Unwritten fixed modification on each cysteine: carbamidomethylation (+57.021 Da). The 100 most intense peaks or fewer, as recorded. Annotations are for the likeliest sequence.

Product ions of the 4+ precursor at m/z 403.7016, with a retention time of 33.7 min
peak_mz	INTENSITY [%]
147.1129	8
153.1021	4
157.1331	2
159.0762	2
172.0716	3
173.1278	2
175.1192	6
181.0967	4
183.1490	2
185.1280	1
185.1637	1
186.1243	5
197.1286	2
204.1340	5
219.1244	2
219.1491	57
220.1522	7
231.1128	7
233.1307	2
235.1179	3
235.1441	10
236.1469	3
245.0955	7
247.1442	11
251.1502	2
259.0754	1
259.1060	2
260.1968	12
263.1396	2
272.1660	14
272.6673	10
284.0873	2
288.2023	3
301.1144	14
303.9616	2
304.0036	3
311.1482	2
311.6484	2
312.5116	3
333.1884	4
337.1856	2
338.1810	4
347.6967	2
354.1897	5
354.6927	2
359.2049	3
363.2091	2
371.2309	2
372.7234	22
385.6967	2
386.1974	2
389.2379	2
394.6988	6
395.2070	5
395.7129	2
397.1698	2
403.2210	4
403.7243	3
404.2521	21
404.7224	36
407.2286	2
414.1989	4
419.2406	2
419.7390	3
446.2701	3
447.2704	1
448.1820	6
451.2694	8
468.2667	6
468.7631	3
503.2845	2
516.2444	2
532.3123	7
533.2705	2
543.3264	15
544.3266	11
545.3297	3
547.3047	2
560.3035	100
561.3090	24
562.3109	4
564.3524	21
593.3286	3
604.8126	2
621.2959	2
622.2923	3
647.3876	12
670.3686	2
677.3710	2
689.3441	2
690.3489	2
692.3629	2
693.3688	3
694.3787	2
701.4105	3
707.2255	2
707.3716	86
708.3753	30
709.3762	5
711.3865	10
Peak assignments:
175.1192 y1 +R
338.1810 y2 +Y
451.2694 y3 +L
564.3524 y4 +L
701.4105 y5 +H
419.7390 y6^2 +H
468.2667 y7^2 +P
312.5116 y7^3
604.8126 y10^2 +GTD
159.0762 b2 +AS
Assignment: ASSSAGTDPHHLLYR - probable, 90%
Mods: none; Chemical formula: C69H106N22O23; Mass error: -1.7 ppm; Explained intensity: 8%; Protein's organism: Bos taurus; Observed mass: 1610.777 Da

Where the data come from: Sample source (organism): Bos taurus. Protein cleavage by trypsin. Instrument = Q Exactive; fragmentation = HCD.